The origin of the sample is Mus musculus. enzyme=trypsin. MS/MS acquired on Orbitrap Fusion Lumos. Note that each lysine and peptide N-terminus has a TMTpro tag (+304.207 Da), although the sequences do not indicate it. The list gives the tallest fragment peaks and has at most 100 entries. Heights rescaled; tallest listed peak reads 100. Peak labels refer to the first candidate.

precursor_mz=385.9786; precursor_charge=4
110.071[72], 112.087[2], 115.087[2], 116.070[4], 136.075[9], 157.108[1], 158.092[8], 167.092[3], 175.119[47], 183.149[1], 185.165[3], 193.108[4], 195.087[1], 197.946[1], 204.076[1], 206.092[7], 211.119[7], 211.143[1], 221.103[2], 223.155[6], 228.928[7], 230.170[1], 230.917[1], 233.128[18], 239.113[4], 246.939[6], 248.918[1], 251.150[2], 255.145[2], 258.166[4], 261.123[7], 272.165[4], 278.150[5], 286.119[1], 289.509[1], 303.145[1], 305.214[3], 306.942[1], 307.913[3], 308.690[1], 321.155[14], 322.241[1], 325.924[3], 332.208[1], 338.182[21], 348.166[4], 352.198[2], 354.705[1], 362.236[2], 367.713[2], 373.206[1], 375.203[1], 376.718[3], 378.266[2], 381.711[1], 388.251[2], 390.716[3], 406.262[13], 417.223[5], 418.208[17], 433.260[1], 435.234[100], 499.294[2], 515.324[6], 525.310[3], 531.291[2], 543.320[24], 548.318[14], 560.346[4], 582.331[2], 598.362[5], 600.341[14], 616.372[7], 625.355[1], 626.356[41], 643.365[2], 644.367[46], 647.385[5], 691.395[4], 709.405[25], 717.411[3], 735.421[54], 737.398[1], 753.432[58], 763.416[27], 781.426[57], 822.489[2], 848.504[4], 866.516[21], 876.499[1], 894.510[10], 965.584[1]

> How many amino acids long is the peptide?
Its length is 10 residues.

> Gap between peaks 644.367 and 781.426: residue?
The gap equals 137.059 and corresponds to histidine (H), which has a residue mass of 137.059.

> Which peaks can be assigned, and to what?
y1 at 175.12, y2 at 338.18, y3 at 435.23, y4 at 548.32, y5 at 647.39, b1 at 406.26, b2 at 543.32, b2^2 at 272.17, b3 at 644.37, b4 at 781.43, b5 at 894.51, y1-H2O at 157.11, y1-NH3 at 158.09, y2-NH3 at 321.16, y3-H2O at 417.22, y3-NH3 at 418.21, y4-NH3 at 531.29, b2-H2O at 525.31, b3-H2O at 626.36, b4-H2O at 763.42, b5-H2O at 876.50, a1 at 378.27, a2 at 515.32, a3 at 616.37, a4 at 753.43, a5 at 866.52, int(IP-CO) at 183.15, int(HT-CO) at 211.12, int(IP) at 211.14, int(HT-H2O) at 221.10, int(HI-CO) at 223.16, int(PY-CO) at 233.13, int(HT) at 239.11, int(HI) at 251.15, int(PY) at 261.12, int(THI) at 352.20, imm(H) at 110.07, imm(R-NH3) at 112.09, imm(Y) at 136.08, cleaved tag at 305.21

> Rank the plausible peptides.
THTHIVIPYR
Confidence: very strong

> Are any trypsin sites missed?
No missed cleavages.

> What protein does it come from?
Amyloid-beta precursor protein (App, P12023), residues 107 to 116.

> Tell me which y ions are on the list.
y1, y2, y3, y4 and y5.